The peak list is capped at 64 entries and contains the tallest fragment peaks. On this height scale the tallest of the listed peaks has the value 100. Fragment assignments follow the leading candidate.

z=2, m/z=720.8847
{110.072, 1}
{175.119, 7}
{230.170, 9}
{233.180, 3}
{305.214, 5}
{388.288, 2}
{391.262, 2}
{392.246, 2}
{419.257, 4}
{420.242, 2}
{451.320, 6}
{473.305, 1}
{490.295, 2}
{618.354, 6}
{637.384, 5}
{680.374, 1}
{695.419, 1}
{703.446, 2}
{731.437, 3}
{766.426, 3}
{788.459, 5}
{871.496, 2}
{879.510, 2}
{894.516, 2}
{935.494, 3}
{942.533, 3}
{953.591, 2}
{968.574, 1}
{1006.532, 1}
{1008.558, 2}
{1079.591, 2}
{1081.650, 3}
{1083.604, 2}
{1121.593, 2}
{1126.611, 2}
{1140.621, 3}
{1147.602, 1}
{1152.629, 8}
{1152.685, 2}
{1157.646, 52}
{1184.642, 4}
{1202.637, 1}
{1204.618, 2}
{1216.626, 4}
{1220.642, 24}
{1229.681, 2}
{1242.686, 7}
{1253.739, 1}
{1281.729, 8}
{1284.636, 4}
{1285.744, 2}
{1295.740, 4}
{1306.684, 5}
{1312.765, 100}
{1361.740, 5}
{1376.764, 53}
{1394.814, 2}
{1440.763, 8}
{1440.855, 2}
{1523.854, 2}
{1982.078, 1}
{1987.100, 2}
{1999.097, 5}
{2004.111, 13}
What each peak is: 175.12 y_1 +R, 419.26 b_1 +[+304.2071]-N, 490.30 b_2 +A, 618.35 b_3 +Q, 731.44 b_4 +L, 788.46 b_5 +G, 935.49 b_6 +M[+15.9949], 1006.53 b_7 +A, 871.50 b_6-CH4SO, 942.53 b_7-CH4SO, 1202.64 b_9-CH4SO, 391.26 a_1, 703.45 a_4, 1440.76 precursor, 305.21 cleaved tag
Interpretation: [+304.2071]-NAQLGM[+15.9949]ALM[+15.9949]R - 90%
Molecular formula: C53[13C]7H106N16[15N]2O18S2; Monoisotopic mass: 1439.7549 Da; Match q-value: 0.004; Measured neutral mass: 1439.755 Da

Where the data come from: The biological source of the sample is Python bivittatus. Experimental condition: material: heart ventricle tissue; mixed: pooled feeding timepoints (TMT multiplex). Cleaved with trypsin. Spectrometer: Q Exactive HF-X. Fragment m/z values are singly charged equivalents where a charge could be assigned, and as recorded otherwise.